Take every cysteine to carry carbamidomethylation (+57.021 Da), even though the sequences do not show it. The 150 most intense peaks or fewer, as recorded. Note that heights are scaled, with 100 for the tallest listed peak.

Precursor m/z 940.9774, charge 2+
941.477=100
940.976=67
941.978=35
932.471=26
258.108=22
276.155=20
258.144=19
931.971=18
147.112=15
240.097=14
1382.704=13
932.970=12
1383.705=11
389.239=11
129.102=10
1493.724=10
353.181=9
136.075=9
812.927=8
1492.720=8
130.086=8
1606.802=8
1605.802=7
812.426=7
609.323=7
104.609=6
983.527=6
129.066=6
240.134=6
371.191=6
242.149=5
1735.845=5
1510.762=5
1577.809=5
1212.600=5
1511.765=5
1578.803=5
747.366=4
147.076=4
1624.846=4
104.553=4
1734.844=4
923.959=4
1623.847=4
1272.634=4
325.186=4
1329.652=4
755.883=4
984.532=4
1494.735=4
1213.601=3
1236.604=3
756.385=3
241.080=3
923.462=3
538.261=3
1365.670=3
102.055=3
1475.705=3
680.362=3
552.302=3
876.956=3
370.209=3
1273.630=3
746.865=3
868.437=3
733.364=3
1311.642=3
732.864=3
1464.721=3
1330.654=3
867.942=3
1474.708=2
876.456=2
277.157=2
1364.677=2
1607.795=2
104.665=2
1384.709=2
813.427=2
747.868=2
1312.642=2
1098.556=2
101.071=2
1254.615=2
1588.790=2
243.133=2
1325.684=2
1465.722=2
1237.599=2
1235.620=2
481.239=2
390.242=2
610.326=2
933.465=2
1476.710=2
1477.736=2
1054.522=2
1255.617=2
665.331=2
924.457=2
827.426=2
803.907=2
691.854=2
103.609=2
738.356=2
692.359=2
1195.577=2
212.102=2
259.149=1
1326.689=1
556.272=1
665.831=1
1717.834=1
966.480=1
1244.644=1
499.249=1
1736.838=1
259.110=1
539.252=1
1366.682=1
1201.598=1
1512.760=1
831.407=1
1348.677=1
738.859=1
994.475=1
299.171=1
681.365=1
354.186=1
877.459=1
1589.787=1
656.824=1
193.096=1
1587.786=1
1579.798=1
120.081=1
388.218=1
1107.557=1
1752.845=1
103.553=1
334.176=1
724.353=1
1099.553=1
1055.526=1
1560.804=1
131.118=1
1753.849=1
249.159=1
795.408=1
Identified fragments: 147.112: y1 +K, 276.155: y2 +E, 389.239: y3 +I, 552.302: y4 +Y, 609.323: y5 +G, 680.362: y6 +A, 827.426: y7 +F, 983.527: y8 +R, 1098.556: y9 +D, 1212.600: y10 +N, 1325.684: y11 +L, 1382.704: y12 +G, 691.854: y12^2, 1510.762: y13 +Q, 755.883: y13^2, 1623.847: y14 +L, 812.426: y14^2, 876.456: y15^2 +Q, 258.108: b2 +EQ, 371.191: b3 +L, 499.249: b4 +Q, 556.272: b5 +G, 1054.522: b9, 1201.598: b10 +F, 1272.634: b11 +A, 1329.652: b12 +G, 665.331: b12^2, 1492.720: b13 +Y, 746.865: b13^2, 1605.802: b14 +I, 1734.844: b15 +E, 129.102: y1-H2O, 130.086: y1-NH3, 258.144: y2-H2O, 1195.577: y10-NH3, 1365.670: y12-NH3, 1493.724: y13-NH3, 747.366: y13-NH3^2, 803.907: y14-NH3^2, 867.942: y15-NH3^2, 240.097: b2-H2O, 241.080: b2-NH3, 353.181: b3-H2O, 481.239: b4-H2O, 538.261: b5-H2O, 1254.615: b11-H2O, 1311.642: b12-H2O, 1474.708: b13-H2O, 1587.786: b14-H2O, 102.055: a1, 1244.644: a11, 1464.721: a13, 1577.809: a14, 931.971: precursor-H2O^2, 932.471: precursor-NH3^2, 940.976: precursor^2, 129.066: int AG, 242.149: int QL, 243.133: int IE, 249.159: int YI-CO, 277.157: int YI, 299.171: int LQG, 334.176: int GYI, 370.209: int QLQ, 101.071: immonium Q, 120.081: immonium F, 136.075: immonium Y, 259.110: b2 M+1, 259.149: y2-H2O M+1, 354.186: b3-H2O M+1, 390.242: y3 M+1, 610.326: y5 M+1, 665.831: b12^2 M+1, 681.365: y6 M+1, 692.359: y12^2 M+1, 747.868: y13-NH3^2 M+1, 756.385: y13^2 M+1, 812.927: y14^2 M+1, 813.427: y14^2 M+2, 868.437: y15-NH3^2 M+1, 876.956: y15^2 M+1, 877.459: y15^2 M+2, 932.970: precursor-NH3^2 M+1, 933.465: precursor-NH3^2 M+2, 941.477: precursor^2 M+1, 941.978: precursor^2 M+2, 984.532: y8 M+1, 1055.526: b9 M+1, 1099.553: y9 M+1, 1213.601: y10 M+1, 1255.617: b11-H2O M+1, 1273.630: b11 M+1, 1312.642: b12-H2O M+1, 1326.689: y11 M+1, 1330.654: b12 M+1, 1366.682: y12-NH3 M+1, 1383.705: y12 M+1, 1384.709: y12 M+2, 1465.722: a13 M+1, 1475.705: b13-H2O M+1, 1476.710: b13-H2O M+2, 1494.735: y13-NH3 M+1, 1511.765: y13 M+1, 1512.760: y13 M+2, 1578.803: a14 M+1, 1579.798: a14 M+2, 1588.790: b14-H2O M+1, 1589.787: b14-H2O M+2, 1606.802: b14 M+1, 1607.795: b14 M+2, 1624.846: y14 M+1, 1735.845: b15 M+1, 1736.838: b15 M+2
Rank 1: EQLQGLNDRFAGYIEK
Confidence: confident, 99%
Modified residues: none | Chemical formula: C83H129N23O27 | Calculated monoisotopic mass: 1879.9428 Da | Error: -1.4 ppm | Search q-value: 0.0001 | Protein's organism: Homo sapiens | Order taken from the database: none

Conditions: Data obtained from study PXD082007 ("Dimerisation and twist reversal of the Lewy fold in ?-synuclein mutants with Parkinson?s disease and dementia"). The sample under study is from Homo sapiens. Proteins were digested with trypsin. Spectra were acquired by HCD fragmentation.